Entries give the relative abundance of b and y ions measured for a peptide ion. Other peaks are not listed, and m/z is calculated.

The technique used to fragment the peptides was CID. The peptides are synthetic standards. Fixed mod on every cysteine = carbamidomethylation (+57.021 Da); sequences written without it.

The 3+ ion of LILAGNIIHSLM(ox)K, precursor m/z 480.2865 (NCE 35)
663.384 ... 20 (y12(2+))
606.842 ... 1000 (y11(2+))
550.300 ... 80 (y10(2+))
514.781 ... 80 (y9(2+))
411.297 ... 10 (b4)
340.259 ... 20 (b3)
227.175 ... 100 (b2)

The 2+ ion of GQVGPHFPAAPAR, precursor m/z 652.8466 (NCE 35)
1130.574 ... 50 (b12)
1119.606 ... 50 (y11)
1059.537 ... 70 (b11)
1020.537 ... 160 (y10)
963.516 ... 240 (y9)
962.484 ... 180 (b10)
891.447 ... 70 (b9)
866.463 ... 60 (y8)
820.410 ... 40 (b8)
729.404 ... 350 (y7)
723.357 ... 470 (b7)
624.336 ... 410 (y12(2+))
582.336 ... 1000 (y6)
576.289 ... 180 (b6)
565.791 ... 100 (b12(2+))
560.307 ... 470 (y11(2+))
530.272 ... 70 (b11(2+))
510.772 ... 260 (y10(2+))
485.283 ... 60 (y5)
482.262 ... 230 (y9(2+))
481.746 ... 60 (b10(2+))
446.227 ... 20 (b9(2+))
439.230 ... 80 (b5)
433.735 ... 120 (y8(2+))
414.246 ... 70 (y4)
410.709 ... 40 (b8(2+))
365.206 ... 20 (y7(2+))
362.182 ... 20 (b7(2+))
343.209 ... 160 (y3)
342.177 ... 40 (b4)
288.648 ... 30 (b6(2+))
285.156 ... 80 (b3)
246.156 ... 20 (y2)
186.087 ... 10 (b2)

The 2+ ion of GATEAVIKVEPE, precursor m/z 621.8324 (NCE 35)
1013.551 ... 10 (y9)
998.552 ... 1000 (b10)
884.509 ... 60 (y8)
869.509 ... 120 (b9)
813.472 ... 140 (y7)
770.441 ... 30 (b8)
714.403 ... 280 (y6)
642.346 ... 150 (b7)
601.319 ... 150 (y5)
557.803 ... 20 (y10(2+))
548.306 ... 30 (b11(2+))
529.262 ... 140 (b6)
473.224 ... 20 (y4)
430.193 ... 50 (b5)
374.156 ... 20 (y3)
245.113 ... 530 (y2)

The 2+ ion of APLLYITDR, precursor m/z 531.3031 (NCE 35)
893.509 ... 230 (y7)
887.487 ... 40 (b8)
780.425 ... 400 (y6)
772.460 ... 20 (b7)
671.413 ... 90 (b6)
667.341 ... 1000 (y5)
558.329 ... 140 (b5)
504.278 ... 360 (y4)
495.785 ... 560 (y8(2+))
447.258 ... 70 (y7(2+))
395.265 ... 270 (b4)
391.194 ... 180 (y3)
390.716 ... 20 (y6(2+))
290.146 ... 50 (y2)
282.181 ... 160 (b3)
175.119 ... 40 (y1)
169.097 ... 40 (b2)

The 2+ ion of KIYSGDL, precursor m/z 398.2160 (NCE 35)
664.330 ... 1000 (b6)
554.246 ... 190 (y5)
549.303 ... 100 (b5)
492.282 ... 90 (b4)
405.250 ... 180 (b3)
391.182 ... 310 (y4)
332.669 ... 20 (b6(2+))
304.150 ... 60 (y3)
247.129 ... 110 (y2)
242.186 ... 110 (b2)
132.102 ... 160 (y1)

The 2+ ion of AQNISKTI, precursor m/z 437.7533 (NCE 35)
743.405 ... 180 (b7)
675.404 ... 1000 (y6)
642.357 ... 150 (b6)
561.361 ... 90 (y5)
514.262 ... 70 (b5)
448.277 ... 160 (y4)
427.230 ... 190 (b4)
402.235 ... 70 (y7(2+))
372.206 ... 230 (b7(2+))
361.245 ... 70 (y3)
338.205 ... 20 (y6(2+))
321.682 ... 10 (b6(2+))
314.146 ... 70 (b3)
233.150 ... 240 (y2)
200.103 ... 150 (b2)
132.102 ... 40 (y1)